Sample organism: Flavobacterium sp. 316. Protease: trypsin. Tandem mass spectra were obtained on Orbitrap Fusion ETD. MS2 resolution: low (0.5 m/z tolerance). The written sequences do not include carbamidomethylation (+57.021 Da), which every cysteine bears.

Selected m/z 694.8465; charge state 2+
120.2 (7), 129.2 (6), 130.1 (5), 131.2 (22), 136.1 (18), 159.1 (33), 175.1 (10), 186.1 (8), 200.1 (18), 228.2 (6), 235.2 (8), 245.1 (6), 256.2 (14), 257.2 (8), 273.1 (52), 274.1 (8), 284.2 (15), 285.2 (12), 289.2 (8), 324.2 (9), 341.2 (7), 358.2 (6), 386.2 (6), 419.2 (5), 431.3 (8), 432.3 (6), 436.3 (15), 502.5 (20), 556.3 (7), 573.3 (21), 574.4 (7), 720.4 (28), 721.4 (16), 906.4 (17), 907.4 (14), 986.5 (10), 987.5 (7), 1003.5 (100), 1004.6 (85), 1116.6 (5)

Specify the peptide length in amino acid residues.
11 residues in total.

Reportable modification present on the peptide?
No, none.

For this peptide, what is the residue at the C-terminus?
Arginine, i.e. R.

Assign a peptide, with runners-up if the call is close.
SANLPWFHFNR
How sure: 0.99
Not ruled out: n/a

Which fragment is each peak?
120.2: imm F
131.2: a2
175.1: y1
245.1: a3
256.2: b3-NH3
273.1: b3
289.2: y2
358.2: a4
386.2: b4
419.2: y3-NH3
436.3: y3
502.5: y7^2
556.3: y4-NH3
573.3: y4
574.4: y4 isotope
720.4: y5
721.4: y5 isotope
906.4: y6
986.5: y7-NH3
987.5: y7-NH3 isotope
1003.5: y7
1116.6: y8

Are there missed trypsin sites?
The peptide contains none.

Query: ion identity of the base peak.
At m/z 1003.5 the ion is y7, which denotes the last 7 residues (PWFHFNR), charge 1+.

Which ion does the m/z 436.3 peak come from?
The annotation at m/z 436.3 is y3, which stands for the last 3 residues (FNR), charge 1+.